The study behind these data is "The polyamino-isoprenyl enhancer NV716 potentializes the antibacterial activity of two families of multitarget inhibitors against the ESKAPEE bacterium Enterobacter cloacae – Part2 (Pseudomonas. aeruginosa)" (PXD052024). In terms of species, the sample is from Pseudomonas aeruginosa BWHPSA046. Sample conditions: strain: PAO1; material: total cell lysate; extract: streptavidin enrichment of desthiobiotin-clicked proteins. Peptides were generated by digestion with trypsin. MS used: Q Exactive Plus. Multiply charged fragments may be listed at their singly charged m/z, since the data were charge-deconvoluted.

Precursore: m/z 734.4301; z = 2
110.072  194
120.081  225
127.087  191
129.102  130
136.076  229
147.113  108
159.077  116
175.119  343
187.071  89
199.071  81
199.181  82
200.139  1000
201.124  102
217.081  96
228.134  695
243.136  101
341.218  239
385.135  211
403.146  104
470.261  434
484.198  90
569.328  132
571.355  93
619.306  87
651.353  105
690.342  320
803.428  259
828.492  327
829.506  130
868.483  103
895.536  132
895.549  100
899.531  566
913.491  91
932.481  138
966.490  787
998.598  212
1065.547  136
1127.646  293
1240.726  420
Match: [Carbamidomethyl]-AVLEVAGVQNVLAK
ID confidence: uncertain, 40%
Other candidates: something unlisted - uncertain, 60%
Ion assignments: 147.113 -> y1 | 828.492 -> y8 | 899.531 -> y9 | 998.598 -> y10 | 1127.646 -> y11 | 1240.726 -> y12 | 228.134 -> b2 | 341.218 -> b3 | 470.261 -> b4 | 569.328 -> b5 | 129.102 -> y1-H2O | 201.124 -> y2-NH3 | 200.139 -> a2